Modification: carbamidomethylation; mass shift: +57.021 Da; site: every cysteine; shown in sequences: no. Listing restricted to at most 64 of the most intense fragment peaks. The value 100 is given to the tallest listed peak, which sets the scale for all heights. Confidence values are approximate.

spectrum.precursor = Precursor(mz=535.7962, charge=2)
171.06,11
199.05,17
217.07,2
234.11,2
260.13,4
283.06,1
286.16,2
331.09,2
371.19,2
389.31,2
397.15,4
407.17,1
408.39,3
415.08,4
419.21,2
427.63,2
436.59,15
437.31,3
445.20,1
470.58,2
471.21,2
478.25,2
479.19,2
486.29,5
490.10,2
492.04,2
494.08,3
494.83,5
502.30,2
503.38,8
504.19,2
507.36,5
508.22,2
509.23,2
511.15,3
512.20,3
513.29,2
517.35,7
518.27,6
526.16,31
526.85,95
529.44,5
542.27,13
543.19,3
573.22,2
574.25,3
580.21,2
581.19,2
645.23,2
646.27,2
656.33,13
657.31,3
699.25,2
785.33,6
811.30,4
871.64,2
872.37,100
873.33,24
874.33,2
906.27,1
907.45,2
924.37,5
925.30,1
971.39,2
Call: VVSENPGQIK (confidence 99%)
Modifications: none | Molecular formula: C46H79N13O16 | Monoisotopic mass: 1069.5768 Da | Precursor mass error: +1.0 ppm | Matched intensity: 71% | Backbone bonds with an ion: 8 of 9 | Neutral mass: 1069.578 Da | Termini: one end was not made by the enzyme
Peak labels: {"y8": 872.37, "parent-H2O++": 526.85, "y8 M+1": 873.33, "b2": 199.05, "y8++": 436.59, "y6": 656.33, "y5": 542.27, "a2": 171.06, "y7": 785.33, "y9++": 486.29, "b9": 924.37, "b4": 415.08, "y2": 260.13, "b4-H2O": 397.15, "b8": 811.30, "b5-NH3": 512.20, "b5-H2O": 511.15, "y5 M+1": 543.19, "y6 M+1": 657.31, "b3": 286.16, "y4": 445.20, "b9 M+1": 925.30}

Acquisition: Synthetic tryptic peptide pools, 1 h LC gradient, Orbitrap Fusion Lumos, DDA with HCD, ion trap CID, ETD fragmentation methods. Sample conditions: run type: standard; material: synthetic tryptic peptide pool. Ion dissociation was performed by CID. Expect fragment mass errors of up to 0.5 m/z. Sample: chemically synthesised peptides.